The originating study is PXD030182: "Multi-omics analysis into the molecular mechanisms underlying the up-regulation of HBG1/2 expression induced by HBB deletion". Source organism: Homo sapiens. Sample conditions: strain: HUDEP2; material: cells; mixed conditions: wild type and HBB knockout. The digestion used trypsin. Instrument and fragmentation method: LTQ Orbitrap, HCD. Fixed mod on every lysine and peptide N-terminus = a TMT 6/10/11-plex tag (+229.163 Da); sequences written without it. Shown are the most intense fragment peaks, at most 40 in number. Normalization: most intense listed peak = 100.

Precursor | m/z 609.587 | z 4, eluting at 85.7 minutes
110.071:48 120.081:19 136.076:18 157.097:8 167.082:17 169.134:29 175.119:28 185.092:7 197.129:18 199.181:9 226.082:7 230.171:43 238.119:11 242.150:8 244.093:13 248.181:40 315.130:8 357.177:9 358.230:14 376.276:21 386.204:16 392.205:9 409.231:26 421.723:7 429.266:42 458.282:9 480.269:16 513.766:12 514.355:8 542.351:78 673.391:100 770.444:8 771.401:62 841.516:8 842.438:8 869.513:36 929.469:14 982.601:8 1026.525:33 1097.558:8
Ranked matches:
1. QALMPVILQDAPSAPGHAPHR (prob. 0.99)
Mods: only the fixed ones | Elemental formula: C105[13C]4H176N31[15N]O29S | Calculated mass: 2434.3106 Da | Explained intensity: 85% | Bonds covered: 15 of 20 | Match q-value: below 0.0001 | Protein match: Serine/threonine-protein kinase D2 (PRKD2, Q9BZL6) | Order taken from the database: L8-D10, P15-H17, P19-H20
Peak assignments: y1 175.119; y3 409.231; y4 480.269; y7 771.401; y7(2+) 386.204; y8 842.438; y8(2+) 421.723; y9 929.469; y10 1026.525; y10(2+) 513.766; y11 1097.558; b1 358.230; b2 429.266; b3 542.351; b4 673.391; b5 770.444; b6 869.513; b7 982.601; y3-NH3 392.205; a3 514.355; a6 841.516; internal PS-CO 157.097; internal PS-H2O 167.082; internal PV-CO 169.134; internal PS 185.092; internal PV 197.129; internal LQ 242.150; internal QD 244.093; internal QDA 315.130; internal LQD 357.177; imm(H) 110.071; cleaved tag 230.171